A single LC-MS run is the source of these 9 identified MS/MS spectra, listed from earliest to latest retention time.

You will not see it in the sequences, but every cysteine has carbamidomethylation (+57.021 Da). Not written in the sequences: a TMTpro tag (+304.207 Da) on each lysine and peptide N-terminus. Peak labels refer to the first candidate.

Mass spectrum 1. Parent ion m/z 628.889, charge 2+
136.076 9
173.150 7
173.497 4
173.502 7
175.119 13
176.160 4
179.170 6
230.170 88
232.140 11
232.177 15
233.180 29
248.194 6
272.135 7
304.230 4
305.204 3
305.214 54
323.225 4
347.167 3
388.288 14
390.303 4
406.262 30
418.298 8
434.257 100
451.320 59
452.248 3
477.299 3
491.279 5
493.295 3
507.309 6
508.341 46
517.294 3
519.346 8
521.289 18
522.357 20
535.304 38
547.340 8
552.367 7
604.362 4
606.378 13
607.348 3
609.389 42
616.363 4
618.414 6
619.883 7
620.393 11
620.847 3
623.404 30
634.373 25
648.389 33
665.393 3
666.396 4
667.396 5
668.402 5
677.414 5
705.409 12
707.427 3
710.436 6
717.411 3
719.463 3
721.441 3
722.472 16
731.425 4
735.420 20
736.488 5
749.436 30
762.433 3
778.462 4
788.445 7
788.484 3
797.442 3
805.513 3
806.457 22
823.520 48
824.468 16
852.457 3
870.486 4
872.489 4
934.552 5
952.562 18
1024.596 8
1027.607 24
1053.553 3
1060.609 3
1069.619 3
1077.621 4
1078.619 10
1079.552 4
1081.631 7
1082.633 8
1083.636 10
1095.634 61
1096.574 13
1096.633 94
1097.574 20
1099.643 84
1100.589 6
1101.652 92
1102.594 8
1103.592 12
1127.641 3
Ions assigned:
m/z 175.119: y1 +R
m/z 623.404: y5
m/z 722.472: y6 +V
m/z 406.262: b1 +T
m/z 535.304: b2 +E
m/z 634.373: b3 +V
m/z 870.486: b5 +VH
m/z 1082.633: b7 +VI
m/z 517.294: b2-H2O
m/z 616.363: b3-H2O
m/z 507.309: a2
m/z 606.378: a3
m/z 619.883: precursor-H2O++
m/z 305.214: cleaved tag
m/z 1083.636: b7 isotope
Suggested sequence: TEVVHVIR (prob. 90%)
Bonds covered: 5 of 7
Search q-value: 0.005
Protein: Ankyrin-3 (Ank3, O70511)
Protein's organism: Rattus norvegicus

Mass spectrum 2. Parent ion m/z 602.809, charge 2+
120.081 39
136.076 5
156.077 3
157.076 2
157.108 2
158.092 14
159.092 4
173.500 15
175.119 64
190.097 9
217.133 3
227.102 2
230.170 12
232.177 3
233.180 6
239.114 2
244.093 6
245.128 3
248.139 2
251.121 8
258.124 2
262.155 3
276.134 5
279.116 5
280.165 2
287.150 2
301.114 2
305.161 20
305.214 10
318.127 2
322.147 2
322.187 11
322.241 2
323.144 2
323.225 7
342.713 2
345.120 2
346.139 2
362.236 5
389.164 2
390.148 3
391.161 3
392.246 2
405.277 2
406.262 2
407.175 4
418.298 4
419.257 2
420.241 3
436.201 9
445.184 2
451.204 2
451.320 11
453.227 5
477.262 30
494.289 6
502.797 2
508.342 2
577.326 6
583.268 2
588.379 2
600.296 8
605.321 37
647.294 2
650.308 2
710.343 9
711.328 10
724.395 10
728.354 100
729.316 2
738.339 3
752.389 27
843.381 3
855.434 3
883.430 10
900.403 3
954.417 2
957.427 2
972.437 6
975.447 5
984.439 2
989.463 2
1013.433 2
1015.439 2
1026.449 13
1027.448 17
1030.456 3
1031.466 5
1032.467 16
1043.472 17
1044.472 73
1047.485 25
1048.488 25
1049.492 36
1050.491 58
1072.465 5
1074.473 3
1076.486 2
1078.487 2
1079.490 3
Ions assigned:
m/z 175.119: y1 +R
m/z 322.187: y2 +F
m/z 453.227: y3 +M
m/z 600.296: y4 +F
m/z 728.354: y5 +Q
m/z 843.381: y6 +D
m/z 362.236: b1 +G
m/z 477.262: b2 +D
m/z 605.321: b3 +Q
m/z 752.389: b4 +F
m/z 883.430: b5 +M
m/z 157.108: y1-H2O
m/z 158.092: y1-NH3
m/z 305.161: y2-NH3
m/z 436.201: y3-NH3
m/z 583.268: y4-NH3
m/z 711.328: y5-NH3
m/z 577.326: a3
m/z 724.395: a4
m/z 855.434: a5
m/z 244.093: internal-DQ
m/z 248.139: internal-QF-CO
m/z 251.121: internal-FM-CO
m/z 276.134: internal-QF
m/z 279.116: internal-FM
m/z 391.161: internal-DQF
m/z 407.175: internal-QFM
m/z 120.081: immonium F
m/z 305.214: cleaved tag
Suggested sequence: GDQFMFR (prob. 99%)
Bonds covered: 6 of 6
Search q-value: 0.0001
Protein: Calcium/calmodulin-dependent protein kinase type IV (Camk4, P13234)
Protein's organism: Rattus norvegicus

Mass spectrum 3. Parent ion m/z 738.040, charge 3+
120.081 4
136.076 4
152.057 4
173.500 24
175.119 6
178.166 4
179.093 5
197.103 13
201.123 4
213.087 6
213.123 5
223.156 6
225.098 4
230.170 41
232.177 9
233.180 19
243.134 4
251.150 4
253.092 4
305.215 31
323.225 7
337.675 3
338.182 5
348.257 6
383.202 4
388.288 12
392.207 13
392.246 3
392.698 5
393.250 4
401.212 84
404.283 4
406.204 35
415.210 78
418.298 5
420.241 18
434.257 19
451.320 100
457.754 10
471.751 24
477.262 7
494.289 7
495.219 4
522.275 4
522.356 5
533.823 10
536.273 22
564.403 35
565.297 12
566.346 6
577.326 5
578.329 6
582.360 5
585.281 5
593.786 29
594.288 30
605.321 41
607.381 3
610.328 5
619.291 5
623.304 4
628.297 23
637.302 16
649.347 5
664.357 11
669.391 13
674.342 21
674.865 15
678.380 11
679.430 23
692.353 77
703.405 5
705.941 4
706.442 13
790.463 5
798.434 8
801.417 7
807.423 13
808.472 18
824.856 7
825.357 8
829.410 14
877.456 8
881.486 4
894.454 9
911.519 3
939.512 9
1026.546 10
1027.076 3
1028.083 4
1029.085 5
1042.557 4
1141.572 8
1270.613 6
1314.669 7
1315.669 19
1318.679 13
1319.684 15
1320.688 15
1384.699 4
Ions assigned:
m/z 451.320: y1 +K
m/z 564.403: y2 +L
m/z 679.430: y3 +D
m/z 808.472: y4 +E
m/z 939.512: y5 +M
m/z 1026.546: y6 +S
m/z 1141.572: y7 +D
m/z 1270.613: y8 +E
m/z 420.241: b1 +D
m/z 477.262: b2 +G
m/z 605.321: b3 +Q
m/z 692.353: b4 +S
m/z 829.410: b5 +H
m/z 415.210: b5++
m/z 471.751: b6++ +L
m/z 536.273: b7++ +E
m/z 593.786: b8++ +D
m/z 637.302: b9++ +S
m/z 824.856: b12++ +MED
m/z 790.463: y4-H2O
m/z 674.342: b4-H2O
m/z 406.204: b5-H2O++
m/z 628.297: b9-H2O++
m/z 392.246: a1
m/z 577.326: a3
m/z 664.357: a4
m/z 801.417: a5
m/z 197.103: internal-SH-CO
m/z 223.156: internal-HL-CO
m/z 225.098: internal-SH
m/z 243.134: internal-LE
m/z 251.150: internal-HL
m/z 338.182: internal-SHL
m/z 495.219: internal-HLED
m/z 305.215: cleaved tag
m/z 594.288: b8++ isotope
m/z 825.357: b12++ isotope
Suggested sequence: DGQSHLEDSMEDLK (prob. 99%)
Bonds covered: 13 of 13
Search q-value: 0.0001
Protein: Transmembrane and coiled-coil domain family 2 (Tmcc2, D3ZE26)
Protein's organism: Rattus norvegicus

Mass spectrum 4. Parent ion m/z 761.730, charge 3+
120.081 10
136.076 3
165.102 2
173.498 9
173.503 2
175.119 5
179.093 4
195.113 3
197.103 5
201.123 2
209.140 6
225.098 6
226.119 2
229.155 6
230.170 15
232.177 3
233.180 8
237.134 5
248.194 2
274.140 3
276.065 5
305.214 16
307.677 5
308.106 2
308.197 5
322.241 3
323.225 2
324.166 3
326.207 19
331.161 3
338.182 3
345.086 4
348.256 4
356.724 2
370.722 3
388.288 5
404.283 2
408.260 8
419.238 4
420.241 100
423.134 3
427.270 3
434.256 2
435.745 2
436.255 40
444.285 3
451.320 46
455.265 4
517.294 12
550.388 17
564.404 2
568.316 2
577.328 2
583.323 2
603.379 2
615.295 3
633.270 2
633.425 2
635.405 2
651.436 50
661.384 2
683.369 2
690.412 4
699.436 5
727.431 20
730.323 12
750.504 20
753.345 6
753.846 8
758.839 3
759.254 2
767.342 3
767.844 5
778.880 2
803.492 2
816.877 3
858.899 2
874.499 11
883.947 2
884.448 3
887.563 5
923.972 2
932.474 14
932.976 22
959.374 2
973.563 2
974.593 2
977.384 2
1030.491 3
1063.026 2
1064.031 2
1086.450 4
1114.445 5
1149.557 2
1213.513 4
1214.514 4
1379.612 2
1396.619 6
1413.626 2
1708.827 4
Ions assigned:
m/z 451.320: y1 +K
m/z 550.388: y2 +V
m/z 651.436: y3 +T
m/z 750.504: y4 +V
m/z 887.563: y5 +H
m/z 444.285: y5++
m/z 974.593: y6 +S
m/z 778.880: y10++
m/z 883.947: y12++ +PL
m/z 932.474: y13++ +P
m/z 420.241: b1 +D
m/z 517.294: b2 +P
m/z 727.431: b4 +PL
m/z 874.499: b5 +F
m/z 1149.557: b7 +CD
m/z 1396.619: b9 +CS
m/z 767.342: b10++ +H
m/z 816.877: b11++ +V
m/z 633.425: y3-H2O
m/z 699.436: a4
m/z 195.113: internal-PP
m/z 197.103: internal-SH-CO
m/z 201.123: internal-VT
m/z 209.140: internal-HV-CO
m/z 225.098: internal-SH
m/z 237.134: internal-HV
m/z 276.065: internal-CD
m/z 308.106: internal-FC
m/z 308.197: internal-PPL
m/z 324.166: internal-SHV
m/z 338.182: internal-HVT
m/z 423.134: internal-FCD
m/z 455.265: internal-PPLF
m/z 615.295: internal-PPLFC
m/z 633.270: internal-PLFCD
m/z 730.323: internal-PPLFCD
m/z 120.081: immonium F
m/z 305.214: cleaved tag
m/z 767.844: b10++ isotope
m/z 884.448: y12++ isotope
m/z 932.976: y13++ isotope
Suggested sequence: DPPLFCDCSHVTVK (prob. 99%)
Bonds covered: 11 of 13
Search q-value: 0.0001
Protein: STAM-binding protein (Stambp, Q8R424)
Protein's organism: Rattus norvegicus

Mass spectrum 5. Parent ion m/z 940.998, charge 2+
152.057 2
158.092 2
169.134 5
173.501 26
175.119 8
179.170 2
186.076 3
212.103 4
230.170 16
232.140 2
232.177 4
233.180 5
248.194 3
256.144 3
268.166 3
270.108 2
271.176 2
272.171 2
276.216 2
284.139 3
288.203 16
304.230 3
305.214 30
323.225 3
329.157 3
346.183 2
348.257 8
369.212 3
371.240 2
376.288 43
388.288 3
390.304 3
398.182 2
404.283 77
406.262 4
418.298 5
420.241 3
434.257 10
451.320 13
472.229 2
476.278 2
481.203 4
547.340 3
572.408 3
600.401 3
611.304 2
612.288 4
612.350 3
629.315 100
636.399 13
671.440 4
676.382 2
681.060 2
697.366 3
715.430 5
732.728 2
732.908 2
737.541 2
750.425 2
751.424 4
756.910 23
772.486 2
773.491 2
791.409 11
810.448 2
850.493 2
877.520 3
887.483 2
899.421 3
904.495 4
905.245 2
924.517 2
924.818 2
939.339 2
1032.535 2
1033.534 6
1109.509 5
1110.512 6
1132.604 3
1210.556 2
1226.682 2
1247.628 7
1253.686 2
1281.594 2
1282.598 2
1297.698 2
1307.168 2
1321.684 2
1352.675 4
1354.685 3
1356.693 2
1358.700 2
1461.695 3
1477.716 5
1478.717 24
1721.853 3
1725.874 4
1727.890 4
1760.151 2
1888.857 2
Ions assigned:
m/z 175.119: y1 +R
m/z 232.140: y2 +G
m/z 346.183: y3 +N
m/z 629.315: y5 +PW
m/z 1109.509: y10
m/z 1210.556: y11 +T
m/z 1281.594: y12 +A
m/z 1477.716: y14 +PV
m/z 404.283: b1 +V
m/z 600.401: b3 +PV
m/z 671.440: b4 +A
m/z 772.486: b5 +T
m/z 158.092: y1-NH3
m/z 329.157: y3-NH3
m/z 612.288: y5-NH3
m/z 376.288: a1
m/z 572.408: a3
m/z 212.103: internal-PN
m/z 256.144: internal-PW-CO
m/z 268.166: internal-PVA
m/z 270.108: internal-PGD
m/z 284.139: internal-PW
m/z 369.212: internal-PVAT
m/z 398.182: internal-PWN
m/z 481.203: internal-PNPGD
m/z 305.214: cleaved tag
m/z 1110.512: y10 isotope
m/z 1282.598: y12 isotope
Suggested sequence: VPVATPNPGDPWNGR (prob. 99%)
Bonds covered: 8 of 14
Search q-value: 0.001
Protein: E3 ubiquitin-protein ligase CBL (Cbl, A0A8I6G3R2)
Protein's organism: Rattus norvegicus

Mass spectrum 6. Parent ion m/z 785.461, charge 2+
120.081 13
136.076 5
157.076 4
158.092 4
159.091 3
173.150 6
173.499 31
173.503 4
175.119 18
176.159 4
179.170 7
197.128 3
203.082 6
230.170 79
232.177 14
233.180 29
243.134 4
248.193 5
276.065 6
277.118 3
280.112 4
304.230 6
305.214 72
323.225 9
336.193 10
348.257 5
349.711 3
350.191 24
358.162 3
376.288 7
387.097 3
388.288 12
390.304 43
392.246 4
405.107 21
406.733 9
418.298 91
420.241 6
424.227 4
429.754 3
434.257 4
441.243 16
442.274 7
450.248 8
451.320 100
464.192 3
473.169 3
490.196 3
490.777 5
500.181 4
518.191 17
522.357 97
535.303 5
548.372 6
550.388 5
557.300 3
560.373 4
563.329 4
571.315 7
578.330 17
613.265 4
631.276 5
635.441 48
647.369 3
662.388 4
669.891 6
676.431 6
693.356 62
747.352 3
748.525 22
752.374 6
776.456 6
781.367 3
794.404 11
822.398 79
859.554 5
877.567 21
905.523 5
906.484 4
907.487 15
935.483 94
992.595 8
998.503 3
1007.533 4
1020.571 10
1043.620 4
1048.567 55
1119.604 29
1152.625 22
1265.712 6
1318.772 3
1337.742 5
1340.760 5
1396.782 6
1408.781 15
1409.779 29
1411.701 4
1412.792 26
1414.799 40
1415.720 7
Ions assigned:
m/z 451.320: y1 +K
m/z 522.357: y2 +A
m/z 635.441: y3 +I
m/z 748.525: y4 +L
m/z 877.567: y5 +E
m/z 992.595: y6 +D
m/z 1152.625: y7 +C
m/z 418.298: b1 +I
m/z 578.330: b2 +C
m/z 693.356: b3 +D
m/z 822.398: b4 +E
m/z 935.483: b5 +L
m/z 1048.567: b6 +I
m/z 1119.604: b7 +A
m/z 859.554: y5-H2O
m/z 390.304: a1
m/z 794.404: a4
m/z 907.487: a5
m/z 1020.571: a6
m/z 776.456: precursor-H2O++
m/z 243.134: internal-EL
m/z 276.065: internal-CD
m/z 358.162: internal-DEL
m/z 387.097: internal-CDE-H2O
m/z 405.107: internal-CDE
m/z 518.191: internal-CDEL
m/z 305.214: cleaved tag
Suggested sequence: ICDELIAK (prob. 99%)
Bonds covered: 7 of 7
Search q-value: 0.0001

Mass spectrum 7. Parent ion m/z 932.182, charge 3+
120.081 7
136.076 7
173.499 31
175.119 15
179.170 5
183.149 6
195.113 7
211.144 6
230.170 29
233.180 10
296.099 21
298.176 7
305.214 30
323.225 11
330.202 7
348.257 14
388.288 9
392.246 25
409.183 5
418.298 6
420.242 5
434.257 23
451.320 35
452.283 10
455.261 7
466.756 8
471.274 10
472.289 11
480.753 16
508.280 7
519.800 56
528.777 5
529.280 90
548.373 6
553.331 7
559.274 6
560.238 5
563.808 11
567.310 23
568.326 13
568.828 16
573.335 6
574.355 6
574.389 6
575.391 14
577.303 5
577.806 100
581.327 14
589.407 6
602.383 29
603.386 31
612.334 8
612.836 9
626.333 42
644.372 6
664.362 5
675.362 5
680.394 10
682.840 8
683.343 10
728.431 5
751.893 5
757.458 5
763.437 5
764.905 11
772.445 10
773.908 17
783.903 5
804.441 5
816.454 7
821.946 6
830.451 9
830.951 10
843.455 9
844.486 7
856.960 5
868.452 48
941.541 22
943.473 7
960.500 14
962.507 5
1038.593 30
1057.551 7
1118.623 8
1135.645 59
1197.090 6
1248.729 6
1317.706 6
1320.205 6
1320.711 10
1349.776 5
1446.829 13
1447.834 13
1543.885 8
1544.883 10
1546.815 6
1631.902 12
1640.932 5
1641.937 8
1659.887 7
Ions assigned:
m/z 175.119: y1 +R
m/z 472.289: y4 +PLS
m/z 573.335: y5 +T
m/z 644.372: y6 +A
m/z 757.458: y7 +L
m/z 844.486: y8 +S
m/z 941.541: y9 +P
m/z 471.274: y9++
m/z 1038.593: y10 +P
m/z 519.800: y10++
m/z 1135.645: y11 +P
m/z 568.326: y11++
m/z 1248.729: y12 +L
m/z 1349.776: y13 +T
m/z 1446.829: y14 +P
m/z 1543.885: y15 +P
m/z 772.445: y15++
m/z 1640.932: y16 +P
m/z 960.500: b5
m/z 480.753: b5++
m/z 1057.551: b6 +P
m/z 529.280: b6++
m/z 577.806: b7++ +P
m/z 626.333: b8++ +P
m/z 1546.815: b11 +PPT
m/z 773.908: b11++
m/z 1659.887: b12 +L
m/z 830.451: b12++
m/z 455.261: y4-NH3
m/z 1118.623: y11-NH3
m/z 763.437: y15-H2O++
m/z 943.473: b5-NH3
m/z 764.905: b11-H2O++
m/z 1631.902: a12
m/z 183.149: internal-LP-CO
m/z 195.113: internal-PP
m/z 211.144: internal-LP
m/z 298.176: internal-PSL
m/z 567.310: internal-PPSLAT
m/z 305.214: cleaved tag
m/z 568.828: y11++ isotope
m/z 830.951: b12++ isotope
m/z 1447.834: y14 isotope
m/z 1544.883: y15 isotope
m/z 1641.937: y16 isotope
Suggested sequence: NRPCQPPPPPTLPPPSLATPLSR (prob. 99%)
Bonds covered: 16 of 22
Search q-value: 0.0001
Protein: F-box/LRR-repeat protein 16 (Fbxl16, Q5MJ12)
Protein's organism: Rattus norvegicus

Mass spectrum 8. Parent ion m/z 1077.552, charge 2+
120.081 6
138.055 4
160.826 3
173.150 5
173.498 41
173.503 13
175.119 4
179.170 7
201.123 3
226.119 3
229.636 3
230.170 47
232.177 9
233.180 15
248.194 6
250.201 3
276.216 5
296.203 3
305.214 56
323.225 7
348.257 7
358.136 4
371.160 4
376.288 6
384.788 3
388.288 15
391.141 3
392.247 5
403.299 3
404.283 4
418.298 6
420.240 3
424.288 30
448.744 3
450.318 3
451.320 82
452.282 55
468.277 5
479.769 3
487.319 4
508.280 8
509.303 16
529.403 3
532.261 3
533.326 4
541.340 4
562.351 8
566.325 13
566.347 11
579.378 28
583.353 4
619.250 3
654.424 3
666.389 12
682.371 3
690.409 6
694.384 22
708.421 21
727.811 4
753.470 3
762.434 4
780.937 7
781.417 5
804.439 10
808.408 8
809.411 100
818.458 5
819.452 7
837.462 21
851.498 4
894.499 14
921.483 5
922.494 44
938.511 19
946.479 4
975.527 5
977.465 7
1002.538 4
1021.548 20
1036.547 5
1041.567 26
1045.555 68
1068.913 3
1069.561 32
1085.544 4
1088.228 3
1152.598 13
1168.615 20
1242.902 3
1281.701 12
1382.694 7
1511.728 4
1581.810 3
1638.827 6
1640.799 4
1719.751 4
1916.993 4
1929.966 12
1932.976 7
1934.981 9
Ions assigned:
m/z 451.320: y1 +K
m/z 579.378: y2 +Q
m/z 708.421: y3 +E
m/z 837.462: y4 +E
m/z 938.511: y5 +T
m/z 1085.544: y6 +M[+15.9949]
m/z 452.282: b1 +F
m/z 509.303: b2 +G
m/z 566.325: b3 +G
m/z 694.384: b4 +Q
m/z 809.411: b5 +D
m/z 922.494: b6 +I
m/z 1069.561: b7 +F
m/z 562.351: y2-NH3
m/z 690.409: y3-H2O
m/z 819.452: y4-H2O
m/z 921.483: y5-NH3
m/z 1021.548: y6-CH4SO
m/z 1168.615: y7-CH4SO
m/z 1281.701: y8-CH4SO
m/z 1581.810: y11-CH4SO
m/z 1638.827: y12-CH4SO
m/z 1152.598: b8-CH4SO
m/z 1382.694: b10-CH4SO
m/z 1511.728: b11-CH4SO
m/z 424.288: a1
m/z 666.389: a4
m/z 781.417: a5
m/z 894.499: a6
m/z 1041.567: a7
m/z 1045.555: precursor-CH4SO++
m/z 358.136: internal-GGQD
m/z 120.081: immonium F
m/z 305.214: cleaved tag
Suggested sequence: FGGQDIFM[+15.9949]TEEQK (prob. 99%)
Bonds covered: 12 of 12
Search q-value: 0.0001

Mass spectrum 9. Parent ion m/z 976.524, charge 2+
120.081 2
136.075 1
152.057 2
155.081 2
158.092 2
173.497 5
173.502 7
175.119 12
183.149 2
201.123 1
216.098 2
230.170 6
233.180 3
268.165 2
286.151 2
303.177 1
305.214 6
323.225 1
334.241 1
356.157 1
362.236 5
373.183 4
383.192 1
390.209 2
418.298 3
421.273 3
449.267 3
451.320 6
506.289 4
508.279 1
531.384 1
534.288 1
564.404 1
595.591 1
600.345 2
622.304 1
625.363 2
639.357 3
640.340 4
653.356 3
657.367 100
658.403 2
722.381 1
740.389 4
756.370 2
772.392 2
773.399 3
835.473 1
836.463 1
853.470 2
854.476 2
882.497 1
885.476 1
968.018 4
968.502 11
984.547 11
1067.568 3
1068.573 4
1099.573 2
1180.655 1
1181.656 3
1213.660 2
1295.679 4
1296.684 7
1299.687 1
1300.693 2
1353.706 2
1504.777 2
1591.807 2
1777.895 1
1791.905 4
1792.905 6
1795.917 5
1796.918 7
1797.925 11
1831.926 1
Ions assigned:
m/z 175.119: y1 +R
m/z 303.177: y2 +Q
m/z 390.209: y3 +S
m/z 600.345: y5 +PI
m/z 657.367: y6 +G
m/z 772.392: y7 +D
m/z 885.476: y8 +I
m/z 984.547: y9 +V
m/z 1099.573: y10 +D
m/z 1299.687: y12 +SL
m/z 362.236: b1 +G
m/z 449.267: b2 +S
m/z 506.289: b3 +G
m/z 653.356: b4 +F
m/z 740.389: b5 +S
m/z 853.470: b6 +L
m/z 968.502: b7 +D
m/z 1067.568: b8 +V
m/z 1180.655: b9 +I
m/z 1295.679: b10 +D
m/z 158.092: y1-NH3
m/z 286.151: y2-NH3
m/z 373.183: y3-NH3
m/z 639.357: y6-H2O
m/z 640.340: y6-NH3
m/z 722.381: b5-H2O
m/z 334.241: a1
m/z 421.273: a2
m/z 625.363: a4
m/z 968.018: precursor-NH3++
m/z 155.081: internal-GP
m/z 201.123: internal-SL
m/z 216.098: internal-SQ
m/z 268.165: internal-GPI
m/z 383.192: internal-IDGP
m/z 120.081: immonium F
m/z 305.214: cleaved tag
m/z 854.476: b6 isotope
m/z 1068.573: b8 isotope
m/z 1300.693: y12 isotope
Suggested sequence: GSGFSLDVIDGPISQR (prob. 99%)
Bonds covered: 14 of 15
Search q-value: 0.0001

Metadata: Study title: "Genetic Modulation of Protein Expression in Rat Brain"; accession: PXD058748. Sample source (organism): Rattus norvegicus. The sample: material: whole brain. The digesting enzyme was trypsin. Spectra were acquired by HCD fragmentation; the instrument was Orbitrap Fusion.